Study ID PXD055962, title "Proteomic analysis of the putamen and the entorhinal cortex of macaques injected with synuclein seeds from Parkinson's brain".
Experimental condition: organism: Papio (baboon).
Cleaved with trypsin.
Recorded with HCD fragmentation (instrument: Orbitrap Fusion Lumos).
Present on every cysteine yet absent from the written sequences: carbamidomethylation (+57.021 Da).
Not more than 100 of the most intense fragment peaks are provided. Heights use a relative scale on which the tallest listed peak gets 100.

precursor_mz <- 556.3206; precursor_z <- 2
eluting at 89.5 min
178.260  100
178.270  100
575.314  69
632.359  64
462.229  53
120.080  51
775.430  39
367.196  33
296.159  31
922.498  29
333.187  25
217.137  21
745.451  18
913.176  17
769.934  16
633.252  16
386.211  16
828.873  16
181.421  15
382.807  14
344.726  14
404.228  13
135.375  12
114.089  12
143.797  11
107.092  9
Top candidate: [Gln->pyro-Glu]-QLAALGDILSK
Probability: 0.90
Also possible: none
Mods: cyclisation to pyroglutamate on the N-terminus
Theoretical neutral mass: 1110.6285 Da
Precursor mass error: -1.6 ppm
Intensity explained: 18%
Cleavages seen: 3 of 10
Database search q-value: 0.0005
From protein: Rho guanine nucleotide exchange factor 11 (ARHGEF11, A0A096N308)
Location: 493-503
Measured neutral mass: 1110.627 Da
Residues the ladder does not order: Q1-A3, G6-K11
Matched peaks: {"632.359": "y(6)", "745.451": "y(7)", "296.159": "b(3)", "367.196": "b(4)"}
Looks chimeric with: LMDGSEIFSLLESAR (3+, m/z 556.61): y(3) 333.187, y(4) 462.229, y(5) 575.314, b(6) 633.252, y(7) 775.430, y(8) 922.498